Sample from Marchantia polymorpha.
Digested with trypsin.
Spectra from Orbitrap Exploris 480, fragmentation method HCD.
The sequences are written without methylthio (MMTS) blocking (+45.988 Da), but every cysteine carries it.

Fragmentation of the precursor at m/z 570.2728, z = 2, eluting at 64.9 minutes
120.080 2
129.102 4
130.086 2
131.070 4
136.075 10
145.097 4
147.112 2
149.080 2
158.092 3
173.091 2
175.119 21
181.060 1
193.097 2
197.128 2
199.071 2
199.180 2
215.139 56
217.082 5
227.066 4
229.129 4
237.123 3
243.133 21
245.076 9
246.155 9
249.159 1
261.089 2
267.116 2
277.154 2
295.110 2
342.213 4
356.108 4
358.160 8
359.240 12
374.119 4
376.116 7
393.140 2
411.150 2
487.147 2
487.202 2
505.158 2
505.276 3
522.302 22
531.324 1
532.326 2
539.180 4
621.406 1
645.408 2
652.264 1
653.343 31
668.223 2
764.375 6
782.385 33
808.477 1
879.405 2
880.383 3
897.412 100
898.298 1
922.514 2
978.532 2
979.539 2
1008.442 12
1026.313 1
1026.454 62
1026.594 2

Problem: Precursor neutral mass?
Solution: First m/z − 1.00728, then × 2: 1138.531 Da.

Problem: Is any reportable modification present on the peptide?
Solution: No, none to report.

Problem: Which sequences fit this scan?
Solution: IEDEMYLAR, probability 99%

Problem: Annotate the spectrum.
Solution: 175.119 = y(1) +R | 246.155 = y(2) +A | 359.240 = y(3) +L | 522.302 = y(4) +Y | 653.343 = y(5) +M | 782.385 = y(6) +E | 897.412 = y(7) +D | 1026.454 = y(8) +E | 243.133 = b(2) +IE | 358.160 = b(3) +D | 487.202 = b(4) +E | 158.092 = y(1)-NH3 | 229.129 = y(2)-NH3 | 342.213 = y(3)-NH3 | 505.276 = y(4)-NH3 | 764.375 = y(6)-H2O | 879.405 = y(7)-H2O | 880.383 = y(7)-NH3 | 1008.442 = y(8)-H2O | 215.139 = a(2) | 217.082 = internal ED-CO | 227.066 = internal ED-H2O | 245.076 = internal ED | 249.159 = internal YL-CO | 261.089 = internal EM | 267.116 = internal MY-CO | 277.154 = internal YL | 295.110 = internal MY | 356.108 = internal EDE-H2O | 374.119 = internal EDE | 376.116 = internal DEM | 505.158 = internal EDEM | 539.180 = internal DEMY | 136.075 = immonium Y

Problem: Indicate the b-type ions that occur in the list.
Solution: b2, b3 and b4.

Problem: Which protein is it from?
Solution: Band 7 domain-containing protein (AXG93_1793s1200, A0A176WG14), residues 304 to 312 (not unique: other genes encoding it, 1).

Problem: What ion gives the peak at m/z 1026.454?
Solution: m/z 1026.454 is labelled y(8), which refers to the last 8 residues (EDEMYLAR), charge 1+.

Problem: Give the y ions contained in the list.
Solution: y1, y2, y3, y4, y5, y6, y7 and y8.